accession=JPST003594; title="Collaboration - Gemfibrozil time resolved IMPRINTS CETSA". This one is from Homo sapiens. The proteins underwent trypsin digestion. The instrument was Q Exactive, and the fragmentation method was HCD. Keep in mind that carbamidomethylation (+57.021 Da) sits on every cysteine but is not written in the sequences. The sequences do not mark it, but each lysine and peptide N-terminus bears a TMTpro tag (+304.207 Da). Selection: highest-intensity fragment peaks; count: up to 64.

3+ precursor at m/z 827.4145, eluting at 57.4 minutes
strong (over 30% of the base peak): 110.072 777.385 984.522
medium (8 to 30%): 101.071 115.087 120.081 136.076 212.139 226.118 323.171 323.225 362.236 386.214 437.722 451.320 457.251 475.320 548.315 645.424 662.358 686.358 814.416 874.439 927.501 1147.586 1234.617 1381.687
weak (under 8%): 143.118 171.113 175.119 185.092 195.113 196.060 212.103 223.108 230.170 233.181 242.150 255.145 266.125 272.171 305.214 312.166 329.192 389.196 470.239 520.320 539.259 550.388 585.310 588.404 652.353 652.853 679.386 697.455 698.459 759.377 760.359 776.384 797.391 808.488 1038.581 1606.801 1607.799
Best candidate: GWNDPPQFSYGLQTQAGGPR
Probability: 0.99
Modified residues: only the fixed ones
Chemical formula: C105[13C]7H163N29[15N]2O33
Precursor mass error: +0.5 ppm
Cleavages seen: 18 of 19
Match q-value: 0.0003
Protein's organism: Homo sapiens
Ions assigned: 175.119 (y1+) | 272.171 (y2+) | 329.192 (y3+) | 386.214 (y4+) | 457.251 (y5+) | 585.310 (y6+) | 686.358 (y7+) | 814.416 (y8+) | 927.501 (y9+) | 984.522 (y10+) | 1147.586 (y11+) | 1234.617 (y12+) | 1381.687 (y13+) | 1606.801 (y15+) | 362.236 (b1+) | 548.315 (b2+) | 662.358 (b3+) | 777.385 (b4+) | 874.439 (b5+) | 255.145 (y2-NH3+) | 312.166 (y3-NH3+) | 797.391 (y8-NH3+) | 759.377 (b4-H2O+) | 760.359 (b4-NH3+) | 520.320 (a2+) | 143.118 (int(GL-CO)) | 171.113 (int(GL)) | 195.113 (int(PP)) | 212.103 (int(GGP)) | 226.118 (int(PQ)) | 242.150 (int(LQ)) | 323.171 (int(PPQ)) | 470.239 (int(PPQF)) | 101.071 (Imm-Q) | 120.081 (Imm-F) | 136.076 (Imm-Y) | 305.214 (tag ion) | 1607.799 (y15+ 13C)